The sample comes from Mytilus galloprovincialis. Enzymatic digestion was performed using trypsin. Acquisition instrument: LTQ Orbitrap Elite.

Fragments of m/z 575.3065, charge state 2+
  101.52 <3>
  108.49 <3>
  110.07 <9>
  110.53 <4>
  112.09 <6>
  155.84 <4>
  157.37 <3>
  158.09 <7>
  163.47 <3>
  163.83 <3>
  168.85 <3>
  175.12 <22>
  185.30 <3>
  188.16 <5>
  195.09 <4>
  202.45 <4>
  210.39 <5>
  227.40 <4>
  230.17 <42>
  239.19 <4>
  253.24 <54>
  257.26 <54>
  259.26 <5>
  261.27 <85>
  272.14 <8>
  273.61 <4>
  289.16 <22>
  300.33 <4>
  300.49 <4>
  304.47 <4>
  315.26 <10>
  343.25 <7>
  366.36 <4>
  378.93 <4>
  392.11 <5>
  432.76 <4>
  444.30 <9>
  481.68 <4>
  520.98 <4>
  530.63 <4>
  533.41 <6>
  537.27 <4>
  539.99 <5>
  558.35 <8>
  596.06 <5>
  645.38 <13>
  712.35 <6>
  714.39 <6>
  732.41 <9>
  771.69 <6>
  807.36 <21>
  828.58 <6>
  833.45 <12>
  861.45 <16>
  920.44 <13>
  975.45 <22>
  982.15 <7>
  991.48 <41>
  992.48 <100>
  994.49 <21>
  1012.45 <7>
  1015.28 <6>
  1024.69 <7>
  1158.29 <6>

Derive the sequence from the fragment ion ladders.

The precursor is at m/z 575.3065, its charge is 2+, and its neutral mass is 1148.598 Da.

y ions in order from the C-terminus, measured from water plus a proton (19.018):
y1 175.12: +156.10 = R
y2 289.16: +114.04 = N
y 807.36: +518.20 = an unread stretch
The gap from the last y ion to the whole peptide (MH+) is 342.25, which corresponds to L/I with the terminal +229.16

Starting from a proton (1.007), the b series reads from the N-terminus:
b1 343.25: +342.24 = L/I with the terminal +229.16
b2 444.30: +101.05 = T
b3 558.35: +114.05 = N
b4 645.38: +87.03 = S
b5 732.41: +87.03 = S
b6 861.45: +129.04 = E
From the last b ion up to MH+ less water: 270.15 = a gap that may be N + R (this step gives no order)

The peptide assignment is [TMT6plex]-LTNSSENR, for which the calculated mass is 1148.599 Da. Note that the steps do not separate L from I.

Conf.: 0.99
Identified fragments:
imm R-NH3 112.09
y1-NH3 158.09
y1 175.12
whole tag 230.17
y2-NH3 272.14
y2 289.16
a1 315.26
b1 343.25
b2 444.30
b3 558.35
b4 645.38
b5-H2O 714.39
b5 732.41
y7 807.36
a6 833.45
b6 861.45